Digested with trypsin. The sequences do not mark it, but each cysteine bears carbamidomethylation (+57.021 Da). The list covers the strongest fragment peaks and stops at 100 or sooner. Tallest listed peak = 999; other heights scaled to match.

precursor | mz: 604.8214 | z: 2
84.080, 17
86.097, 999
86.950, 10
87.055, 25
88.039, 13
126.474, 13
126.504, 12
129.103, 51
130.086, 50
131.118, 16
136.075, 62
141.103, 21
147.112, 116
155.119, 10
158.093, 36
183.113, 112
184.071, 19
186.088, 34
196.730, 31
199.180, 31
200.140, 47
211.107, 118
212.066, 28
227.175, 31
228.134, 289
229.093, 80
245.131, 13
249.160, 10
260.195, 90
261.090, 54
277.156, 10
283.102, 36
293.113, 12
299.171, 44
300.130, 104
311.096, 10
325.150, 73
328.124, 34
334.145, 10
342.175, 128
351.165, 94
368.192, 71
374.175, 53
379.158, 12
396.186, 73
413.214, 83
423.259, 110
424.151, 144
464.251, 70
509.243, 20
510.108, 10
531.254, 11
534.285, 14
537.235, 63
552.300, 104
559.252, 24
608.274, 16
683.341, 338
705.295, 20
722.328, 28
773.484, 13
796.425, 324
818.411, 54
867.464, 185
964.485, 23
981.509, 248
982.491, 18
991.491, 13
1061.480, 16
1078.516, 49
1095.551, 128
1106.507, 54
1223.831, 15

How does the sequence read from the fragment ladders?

The precursor, m/z 604.8214 with charge state 2+, has neutral mass 1207.628 Da.

y ladder, starting at 19.018 for water plus a proton, read from the C-terminus:
y1 147.112: +128.094 = K
y2 260.195: +113.083 = L/I
y3 423.259: +163.064 = Y
y4 552.300: +129.041 = E
y5 683.341: +131.041 = M
y6 796.425: +113.084 = L/I
y7 867.464: +71.039 = A
y8 981.509: +114.045 = N
y9 1095.551: +114.042 = N
MH+ minus the last y ion: 113.08 = L/I

Take a proton (1.007) as the start and read the b series from the N-terminus:
b2 228.134: +227.127 = perhaps A + R, or L/I + N, or Q + V (order unknown)
b3 342.175: +114.041 = N
b4 413.214: +71.039 = A

The matching sequence is INNAIMEYIK, which has a calculated mass of 1207.627 Da. Note that the steps do not separate L from I.

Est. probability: 0.99
Explained peaks:
imm(L/I): 86.097
y5: 683.341
y6: 796.425
b2: 228.134
y8: 981.509
y7: 867.464
MEY internal: 424.151
b3: 342.175
y9: 1095.551
b2-NH3: 211.107
y1: 147.112
y3: 423.259
y4: 552.300
NNA internal: 300.130
y2: 260.195
b4: 413.214
NN internal: 229.093
b4-NH3: 396.186
b3-NH3: 325.150
IMEY internal: 537.235
imm(Y): 136.075
ME internal: 261.090
IME internal: 374.175
y1-H2O: 129.103
y1-NH3: 130.086
y9-NH3: 1078.516
a2: 200.140
NAI internal: 299.171
NA-CO internal: 158.093
NA internal: 186.088
imm(N): 87.055
y8-NH3: 964.485
imm(K-NH3): 84.080
y4-H2O: 534.285
IM internal: 245.131
EY internal: 293.113
YI-CO internal: 249.160
YI internal: 277.156